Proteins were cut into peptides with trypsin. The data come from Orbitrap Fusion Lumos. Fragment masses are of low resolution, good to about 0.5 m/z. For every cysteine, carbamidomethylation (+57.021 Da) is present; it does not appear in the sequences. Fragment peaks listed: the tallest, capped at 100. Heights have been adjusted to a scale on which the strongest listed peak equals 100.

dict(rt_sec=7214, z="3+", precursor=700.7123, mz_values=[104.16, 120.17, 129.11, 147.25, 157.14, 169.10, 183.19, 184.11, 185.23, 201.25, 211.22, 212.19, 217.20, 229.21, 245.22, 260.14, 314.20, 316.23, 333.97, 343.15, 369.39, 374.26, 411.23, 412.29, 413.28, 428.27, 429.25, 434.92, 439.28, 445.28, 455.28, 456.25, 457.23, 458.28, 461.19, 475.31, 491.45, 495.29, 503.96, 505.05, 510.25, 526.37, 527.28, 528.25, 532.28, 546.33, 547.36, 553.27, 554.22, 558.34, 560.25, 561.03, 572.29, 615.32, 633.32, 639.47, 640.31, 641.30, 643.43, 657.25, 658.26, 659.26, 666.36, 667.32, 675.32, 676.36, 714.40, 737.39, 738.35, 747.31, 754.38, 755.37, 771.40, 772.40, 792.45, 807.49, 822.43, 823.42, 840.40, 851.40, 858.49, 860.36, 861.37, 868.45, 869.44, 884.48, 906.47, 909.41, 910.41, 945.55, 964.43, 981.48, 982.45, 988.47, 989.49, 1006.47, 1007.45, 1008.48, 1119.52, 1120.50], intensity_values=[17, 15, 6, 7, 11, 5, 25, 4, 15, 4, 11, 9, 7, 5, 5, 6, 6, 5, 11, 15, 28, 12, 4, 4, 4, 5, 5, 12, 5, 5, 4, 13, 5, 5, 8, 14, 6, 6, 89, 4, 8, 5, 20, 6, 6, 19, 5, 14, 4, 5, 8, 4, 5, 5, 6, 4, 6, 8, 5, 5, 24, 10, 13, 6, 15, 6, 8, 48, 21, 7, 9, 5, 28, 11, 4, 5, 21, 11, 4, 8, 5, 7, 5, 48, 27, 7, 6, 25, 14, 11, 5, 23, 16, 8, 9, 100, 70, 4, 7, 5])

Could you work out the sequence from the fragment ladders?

The precursor ion at m/z 700.7123 carries charge 3+, so its neutral mass is 2099.115 Da.

Here is the y series, read from the C-terminus and starting from water plus a proton (19.018):
y2 260.14: +241.12 = maybe K/Q + L/I; order not shown
y3 374.26: +114.12 = N
y4 475.31: +101.05 = T
y5 546.33: +71.02 = A
y6 675.32: +128.99 = E
y7 822.43: +147.11 = F
y8 909.41: +86.98 = S
y9 1006.47: +97.06 = P
y10 1119.52: +113.05 = L/I
Spacing between the final y ion and MH+: 980.60 = an open gap

b series, N-terminal residue first, counted from a proton (1.007):
b2 211.22: +210.21 = maybe L/I + P; order not shown
b ion 553.27: +342.05 = maybe R + W; order not shown
b ion 666.36: +113.09 = L/I
b ion 737.39: +71.03 = A
b ion 868.45: +131.06 = M
b ion 981.48: +113.03 = L/I

What the steps support is (210.21 Da)(342.05 Da)LAMLLPSFEATN(241.12 Da); they leave the rest open. Each L may be isoleucine.

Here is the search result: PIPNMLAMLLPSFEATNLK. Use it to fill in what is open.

210.21 = PI (calculated 210.137)
342.05 = PNM (calculated 342.136)
241.12 = LK (calculated 241.179)
Whole peptide: calculated 2099.116 Da, measured 2099.115.

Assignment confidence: firm, 99%
Peak annotations: y2 at 260.14 | y3 at 374.26 | y4 at 475.31 | y5 at 546.33 | y6 at 675.32 | y7 at 822.43 | y8 at 909.41 | y9 at 1006.47 | y9^2 at 503.96 | y10 at 1119.52 | y10^2 at 560.25 | y17^2 at 945.55 | b2 at 211.22 | b5 at 553.27 | b6 at 666.36 | b7 at 737.39 | b7^2 at 369.39 | b8 at 868.45 | b9 at 981.48 | y1-H2O at 129.11 | y6-NH3 at 658.26 | y9-NH3 at 989.49 | b8-NH3 at 851.40 | a2 at 183.19 | imm M at 104.16 | imm F at 120.17 | y5 isotope at 547.36 | b5 isotope at 554.22 | y6-NH3 isotope at 659.26 | b6 isotope at 667.32 | y6 isotope at 676.36 | b7 isotope at 738.35 | y7 isotope at 823.42 | b8 isotope at 869.44 | y8 isotope at 910.41 | b9 isotope at 982.45 | y9 isotope at 1007.45 | y10 isotope at 1120.50